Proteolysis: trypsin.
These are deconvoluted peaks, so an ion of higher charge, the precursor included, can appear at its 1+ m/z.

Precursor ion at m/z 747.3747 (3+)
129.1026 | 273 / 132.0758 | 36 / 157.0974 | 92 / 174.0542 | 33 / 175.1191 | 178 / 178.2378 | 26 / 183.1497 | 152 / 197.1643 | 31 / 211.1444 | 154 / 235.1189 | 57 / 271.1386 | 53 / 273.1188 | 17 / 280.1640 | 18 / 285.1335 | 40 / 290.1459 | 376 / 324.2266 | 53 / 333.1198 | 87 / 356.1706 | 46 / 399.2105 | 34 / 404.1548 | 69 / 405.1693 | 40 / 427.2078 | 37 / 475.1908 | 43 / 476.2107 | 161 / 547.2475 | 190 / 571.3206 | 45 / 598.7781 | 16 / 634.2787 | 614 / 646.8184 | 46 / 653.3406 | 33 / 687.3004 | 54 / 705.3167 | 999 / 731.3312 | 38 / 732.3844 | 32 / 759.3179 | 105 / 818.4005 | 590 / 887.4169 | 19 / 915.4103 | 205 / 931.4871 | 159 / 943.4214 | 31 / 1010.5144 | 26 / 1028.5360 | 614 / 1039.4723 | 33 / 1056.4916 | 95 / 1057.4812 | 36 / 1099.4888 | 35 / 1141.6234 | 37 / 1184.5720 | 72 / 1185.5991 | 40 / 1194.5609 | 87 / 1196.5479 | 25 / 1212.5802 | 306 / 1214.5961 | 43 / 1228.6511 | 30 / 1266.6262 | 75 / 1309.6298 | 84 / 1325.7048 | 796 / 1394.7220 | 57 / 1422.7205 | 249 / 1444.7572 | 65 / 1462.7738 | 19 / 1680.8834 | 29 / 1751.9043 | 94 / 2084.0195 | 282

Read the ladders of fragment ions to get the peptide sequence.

The precursor ion (m/z 747.3747, charge 3+) has a neutral mass of 2239.102 Da.

y series, C-terminal end first, starting from the mass of water plus a proton (19.018):
y1 175.1191: +156.1013 = R
y2 290.1459: +115.0268 = D
y3 405.1693: +115.0234 = D
y4 476.2107: +71.0414 = A
y5 547.2475: +71.0368 = A
y6 634.2787: +87.0312 = S
y7 705.3167: +71.0380 = A
y8 818.4005: +113.0838 = L/I
y9 931.4871: +113.0866 = L/I
y10 1028.5360: +97.0489 = P
y11 1141.6234: +113.0874 = L/I
y12 1228.6511: +87.0277 = S
y13 1325.7048: +97.0537 = P
y14 1462.7738: +137.0690 = H
y16 1680.8834: +218.1096 = tentatively A + F, order unknown
y17 1751.9043: +71.0209 = A
y? 2084.0195: +332.1152 = residues left unassigned
Step from the last y ion to MH+: 156.09 = tentatively R, or G + V, order unknown

b series (read from the N-terminus; start 1.007, a proton):
b? 157.0974: +156.0901 = tentatively R, or G + V, order unknown
b? 271.1386: +114.0412 = N
b? 915.4103: +644.2717 = residues left unassigned
b? 1099.4888: +184.0785 = tentatively P + S, order unknown
b? 1212.5802: +113.0914 = L/I
b? 1309.6298: +97.0496 = P
b? 1422.7205: +113.0907 = L/I

From b 271.1386, y 1751.9043 and the neutral mass: 218.07 = tentatively A + M(+15.99), or M + S, order unknown

What the steps support is [156.0901 Da]N[218.07 Da]A[218.1096 Da]HPSLPLLASAADDR; they leave the rest open. L = Leu or Ile.

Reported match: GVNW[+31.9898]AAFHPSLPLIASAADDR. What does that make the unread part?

156.0901: GV, 156.090 by calculation
218.07: W[+31.9898], 218.069 by calculation
218.1096: AF, 218.106 by calculation
Calculated mass 2239.102 Da; observed 2239.102 Da.

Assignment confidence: 0.90
Peak assignments: 129.1026 a(2)+; 157.0974 b(2)+; 175.1191 y(1)+; 183.1497 internal-LP-CO; 211.1444 internal-LP; 235.1189 internal-HP; 271.1386 b(3)+; 273.1188 y(2)-NH3+; 285.1335 internal-FH; 290.1459 y(2)+; 324.2266 internal-LPL; 333.1198 internal-NW[+31.9898]; 356.1706 internal-AFH; 404.1548 internal-NW[+31.9898]A; 405.1693 y(3)+; 427.2078 internal-AAFH; 475.1908 internal-NW[+31.9898]AA; 476.2107 y(4)+; 547.2475 y(5)+; 634.2787 y(6)+; 687.3004 y(7)-H2O+; 705.3167 y(7)+; 818.4005 y(8)+; 887.4169 a(8)+; 915.4103 b(8)+; 931.4871 y(9)+; 1028.5360 y(10)+; 1099.4888 b(10)+; 1141.6234 y(11)+; 1194.5609 b(11)-H2O+; 1212.5802 b(11)+; 1228.6511 y(12)+; 1309.6298 b(12)+; 1325.7048 y(13)+; 1394.7220 a(13)+; 1422.7205 b(13)+; 1444.7572 y(14)-H2O+; 1462.7738 y(14)+; 1680.8834 y(16)+; 1751.9043 y(17)+; 2084.0195 y(19)+